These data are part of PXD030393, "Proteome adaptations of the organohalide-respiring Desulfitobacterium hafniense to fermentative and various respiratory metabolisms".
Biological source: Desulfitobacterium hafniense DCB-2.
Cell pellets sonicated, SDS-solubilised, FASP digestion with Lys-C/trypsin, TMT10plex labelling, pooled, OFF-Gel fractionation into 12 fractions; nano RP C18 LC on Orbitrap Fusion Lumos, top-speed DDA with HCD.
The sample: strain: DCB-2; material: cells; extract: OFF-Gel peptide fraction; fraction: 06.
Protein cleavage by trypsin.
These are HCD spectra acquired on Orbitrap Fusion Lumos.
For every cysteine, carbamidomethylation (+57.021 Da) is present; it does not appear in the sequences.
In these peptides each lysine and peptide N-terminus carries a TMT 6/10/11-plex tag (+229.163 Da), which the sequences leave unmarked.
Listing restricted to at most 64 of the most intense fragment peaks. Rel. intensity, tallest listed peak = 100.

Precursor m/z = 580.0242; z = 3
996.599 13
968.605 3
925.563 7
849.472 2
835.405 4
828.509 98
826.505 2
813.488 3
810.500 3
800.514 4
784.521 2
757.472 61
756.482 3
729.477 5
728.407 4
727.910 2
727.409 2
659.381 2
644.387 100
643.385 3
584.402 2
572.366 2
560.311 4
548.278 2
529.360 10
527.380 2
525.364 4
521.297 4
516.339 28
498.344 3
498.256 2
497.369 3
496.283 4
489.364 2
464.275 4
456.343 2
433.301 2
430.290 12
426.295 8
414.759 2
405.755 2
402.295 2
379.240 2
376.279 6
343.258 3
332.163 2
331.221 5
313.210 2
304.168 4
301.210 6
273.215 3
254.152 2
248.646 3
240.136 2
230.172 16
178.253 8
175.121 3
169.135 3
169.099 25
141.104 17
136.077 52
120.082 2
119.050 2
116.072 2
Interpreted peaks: y1 at 175.121 | cleaved tag at 230.172 | b1 at 343.258 | b2 at 456.343 | y4 at 498.344 | b3 at 527.380 | b4 at 584.402 | y7 at 813.488 | b6 at 826.505
Possible peptides:
  ILAGQNVDTVPIIR (90%)
Intensity explained: 6%
Bonds covered: 8 of 13
Source protein: Diguanylate cyclase/phosphodiesterase with PAS/PAC sensor(S) (Dhaf_2313, B8FTB0)
Location: 300-313
Organism: Desulfitobacterium hafniense